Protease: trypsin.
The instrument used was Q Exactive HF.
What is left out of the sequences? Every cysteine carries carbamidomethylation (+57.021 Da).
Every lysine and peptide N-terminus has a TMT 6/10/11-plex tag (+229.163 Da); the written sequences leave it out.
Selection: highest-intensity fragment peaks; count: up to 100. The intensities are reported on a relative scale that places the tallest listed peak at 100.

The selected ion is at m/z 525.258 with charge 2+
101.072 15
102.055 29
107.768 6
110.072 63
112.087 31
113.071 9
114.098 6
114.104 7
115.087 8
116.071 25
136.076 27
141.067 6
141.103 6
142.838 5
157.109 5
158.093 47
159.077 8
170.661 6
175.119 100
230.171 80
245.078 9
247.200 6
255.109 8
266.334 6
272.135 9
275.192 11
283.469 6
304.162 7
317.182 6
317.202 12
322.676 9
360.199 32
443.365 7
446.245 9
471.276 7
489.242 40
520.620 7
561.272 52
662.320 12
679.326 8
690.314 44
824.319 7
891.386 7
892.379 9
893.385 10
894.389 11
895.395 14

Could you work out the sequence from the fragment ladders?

Given a precursor m/z of 525.258 and a charge of 2+, the neutral mass equals 1048.501 Da.

The y series is read from the C-terminus and starts from water plus a proton (19.018):
y1 175.119: +156.101 = R
y3 360.199: +185.080 = a mass that would fit A + N, or G + Q
y4 489.242: +129.043 = E
Taking the last y ion from MH+ leaves 560.27 = residues left unassigned

Reading the b ions from the N-terminus, with a proton (1.007) as the start:
b1 317.202: +316.195 = S with the terminal +229.16
b2 446.245: +129.043 = E
b3 561.272: +115.027 = D
b4 690.314: +129.042 = E
Beyond the last b ion, up to the whole peptide (MH+, less water): 341.18 = residues left unassigned

That gives SEDE[185.080 Da]R; these steps do not settle the rest.

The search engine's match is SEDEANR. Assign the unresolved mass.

The gap of 185.080 is AN, calculated 185.080.
Peptide mass: 1048.499 Da (calculated).

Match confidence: probable, 95%
Fragment matches:
mz,ion
175.119,y1
360.199,y3
489.242,y4
317.202,b1
446.245,b2
561.272,b3
690.314,b4
157.109,y1-H2O
158.093,y1-NH3
272.135,y2-NH3
662.320,a4
245.078,int. ED
102.055,imm(E)
112.087,imm(R-NH3)
230.171,intact tag